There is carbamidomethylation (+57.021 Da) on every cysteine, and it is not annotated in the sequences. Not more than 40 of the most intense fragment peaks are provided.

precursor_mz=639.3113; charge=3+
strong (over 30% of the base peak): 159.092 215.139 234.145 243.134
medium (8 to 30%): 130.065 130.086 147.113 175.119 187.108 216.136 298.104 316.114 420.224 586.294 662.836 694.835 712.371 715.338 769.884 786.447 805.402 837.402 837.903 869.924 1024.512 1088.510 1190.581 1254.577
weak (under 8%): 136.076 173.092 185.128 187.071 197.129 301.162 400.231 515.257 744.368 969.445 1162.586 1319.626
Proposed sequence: LEADVSGRPPPTM(+15.99)EWSK
Confidence: 90%
Precursor error: -1.3 ppm; Cleavages seen: 7 of 16; Species: Homo sapiens; Precursor neutral mass: 1914.912 Da; Order not shown by the fragments: L1-E2, A3-D4, S6-R8, P9-E14
Peak annotations:
130.086,y1-NH3
147.113,y1
159.092,imm(W)
187.071,int. AD
187.108,int. VS
215.139,a2
216.136,y2-H2O
234.145,y2
243.134,b2
298.104,int. EAD-H2O
301.162,int. SGR
316.114,int. EAD
400.231,int. VSGR
420.224,y3
662.836,y12-CH4SO 2+
694.835,y12 2+
712.371,y13-CH4SO 2+
744.368,y13 2+
805.402,y15-CH4SO 2+
837.402,y15 2+
837.903,y15 2+ M+1
1024.512,y9-CH4SO
1088.510,y9

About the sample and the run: The sample material stems from Homo sapiens. Conditions of this sample: clinical group: histologically normal; time: fetal; material: heart; extract: SDS-PAGE gel protein fractionation; method: gel fractionation, LTQ Orbitrap Velos; fraction: 08. The protein sample was treated with trypsin for digestion. Fragmentation type: HCD.